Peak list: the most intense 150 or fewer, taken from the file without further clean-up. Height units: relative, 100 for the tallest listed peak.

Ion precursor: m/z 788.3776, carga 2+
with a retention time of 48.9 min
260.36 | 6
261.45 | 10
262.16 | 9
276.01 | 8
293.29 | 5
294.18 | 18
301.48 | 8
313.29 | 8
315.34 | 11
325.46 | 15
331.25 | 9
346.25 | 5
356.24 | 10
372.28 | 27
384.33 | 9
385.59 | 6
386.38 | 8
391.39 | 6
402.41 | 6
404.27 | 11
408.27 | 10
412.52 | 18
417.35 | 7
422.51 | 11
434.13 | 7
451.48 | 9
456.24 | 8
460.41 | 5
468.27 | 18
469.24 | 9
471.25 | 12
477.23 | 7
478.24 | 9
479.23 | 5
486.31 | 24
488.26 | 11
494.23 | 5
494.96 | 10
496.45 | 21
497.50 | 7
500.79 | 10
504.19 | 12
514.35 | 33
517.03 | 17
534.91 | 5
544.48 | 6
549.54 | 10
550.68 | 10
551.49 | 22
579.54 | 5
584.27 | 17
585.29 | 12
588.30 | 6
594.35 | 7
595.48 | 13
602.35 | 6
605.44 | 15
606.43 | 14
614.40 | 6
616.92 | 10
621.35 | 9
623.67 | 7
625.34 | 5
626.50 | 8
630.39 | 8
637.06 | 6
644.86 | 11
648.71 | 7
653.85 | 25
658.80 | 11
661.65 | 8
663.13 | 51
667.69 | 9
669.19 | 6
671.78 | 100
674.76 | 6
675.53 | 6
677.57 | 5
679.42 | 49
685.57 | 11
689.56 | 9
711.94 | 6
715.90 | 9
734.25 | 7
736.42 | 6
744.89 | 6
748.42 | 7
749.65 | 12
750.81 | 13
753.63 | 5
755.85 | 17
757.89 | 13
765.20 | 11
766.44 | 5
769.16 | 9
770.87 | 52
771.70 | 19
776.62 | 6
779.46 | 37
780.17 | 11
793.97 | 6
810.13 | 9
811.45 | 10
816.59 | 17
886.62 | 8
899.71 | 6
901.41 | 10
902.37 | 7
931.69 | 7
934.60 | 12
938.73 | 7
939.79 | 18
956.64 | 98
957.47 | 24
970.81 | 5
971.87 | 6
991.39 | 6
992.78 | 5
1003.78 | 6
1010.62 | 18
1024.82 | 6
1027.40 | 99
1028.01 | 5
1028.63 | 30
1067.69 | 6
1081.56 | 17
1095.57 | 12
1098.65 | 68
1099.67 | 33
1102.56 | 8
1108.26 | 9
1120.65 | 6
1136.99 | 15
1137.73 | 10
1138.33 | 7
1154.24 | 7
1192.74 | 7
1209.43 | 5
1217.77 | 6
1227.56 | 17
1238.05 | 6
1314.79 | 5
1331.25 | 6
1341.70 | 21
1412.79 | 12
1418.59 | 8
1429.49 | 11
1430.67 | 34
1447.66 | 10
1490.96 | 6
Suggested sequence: SFNEAAYNGAEKFK - 99%
Molecular formula: C71H102N18O23
Calculated mass: 1574.7365 Da
Precursor error: +2.6 ppm
Intensity explained: 34%
Order not shown by the fragments: Y7-N8, G9-A10, E11-K12, F13-K14
Peak annotations: 671.78 y12++; 1027.40 y9; 956.64 y8; 1098.65 y10; 679.42 y6; 779.46 precursor-H2O++; 1099.67 y10 isotope; 514.35 y9++; 957.47 y8 isotope; 551.49 y4; 1341.70 y12; 294.18 y2; 1081.56 y10-NH3; 1227.56 y11; 404.27 y3-H2O; 478.24 b4; 331.25 b3-H2O; 602.35 b6-H2O; 614.40 y11++; 744.89 y13++

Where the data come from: Sample conditions: material: root nodule bacteroids. Proteolytic enzyme: trypsin. Tandem mass spectra were obtained on LTQ Orbitrap by means of CID fragmentation. Fragment tolerance: 0.5 m/z.